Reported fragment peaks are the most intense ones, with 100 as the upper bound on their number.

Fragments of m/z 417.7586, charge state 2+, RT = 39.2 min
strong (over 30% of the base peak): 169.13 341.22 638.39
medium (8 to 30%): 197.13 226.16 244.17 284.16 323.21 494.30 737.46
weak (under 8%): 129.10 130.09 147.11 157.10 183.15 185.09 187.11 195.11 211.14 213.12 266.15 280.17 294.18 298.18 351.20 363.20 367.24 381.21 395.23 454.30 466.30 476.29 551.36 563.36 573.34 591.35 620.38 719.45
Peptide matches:
* PVSPLPPK (prob. 0.99)
Formula: C40H67N9O10
Explained intensity: 97%
Bonds covered: 7 of 7
Species: Homo sapiens
Order not fixed by the main ion series: none
Ion assignments:
129.10 y1-H2O
130.09 y1-NH3
147.11 y1
157.10 SP-CO internal
169.13 a2
183.15 PL-CO internal
185.09 SP internal
187.11 VS internal
195.11 PP internal
197.13 b2
211.14 PL internal
226.16 y2-H2O
244.17 y2
266.15 b3-H2O
280.17 SPL-H2O internal
284.16 b3
298.18 SPL internal
323.21 y3-H2O
341.22 y3
363.20 b4-H2O
381.21 b4
395.23 SPLP internal
454.30 y4
466.30 a5
476.29 b5-H2O
494.30 b5
551.36 y5
573.34 b6-H2O
591.35 b6
620.38 y6-H2O
638.39 y6
719.45 y7-H2O
737.46 y7

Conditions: In terms of species, the sample is from Homo sapiens. Fragmentation was carried out by HCD.